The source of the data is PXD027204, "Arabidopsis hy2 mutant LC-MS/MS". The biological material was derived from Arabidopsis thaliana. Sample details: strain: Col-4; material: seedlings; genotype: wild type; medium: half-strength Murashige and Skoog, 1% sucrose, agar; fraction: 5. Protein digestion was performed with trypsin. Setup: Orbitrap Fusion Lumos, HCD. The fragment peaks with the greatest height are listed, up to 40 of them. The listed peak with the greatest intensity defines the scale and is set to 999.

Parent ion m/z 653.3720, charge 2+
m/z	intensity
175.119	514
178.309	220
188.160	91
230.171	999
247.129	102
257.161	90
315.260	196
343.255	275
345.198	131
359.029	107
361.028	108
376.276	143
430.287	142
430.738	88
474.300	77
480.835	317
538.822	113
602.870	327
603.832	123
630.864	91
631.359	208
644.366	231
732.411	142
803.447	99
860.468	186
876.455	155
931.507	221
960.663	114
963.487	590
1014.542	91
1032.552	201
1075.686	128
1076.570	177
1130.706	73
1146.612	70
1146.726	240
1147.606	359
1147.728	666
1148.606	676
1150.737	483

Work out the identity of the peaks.
intact tag (230.171), y11+ (963.487), y1+ (175.119), b1+ (343.255), prec-H2O++ (644.366), b9+ (931.507), b10+ (1032.552), a1+ (315.260), b8+ (860.468), y10+ (876.455), b2+ (430.287), b6+ (732.411), b7+ (803.447), b10-H2O+ (1014.542), y2-NH3+ (257.161)

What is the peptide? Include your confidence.
[TMT6plex]-LSGTGSAGATVR 0.99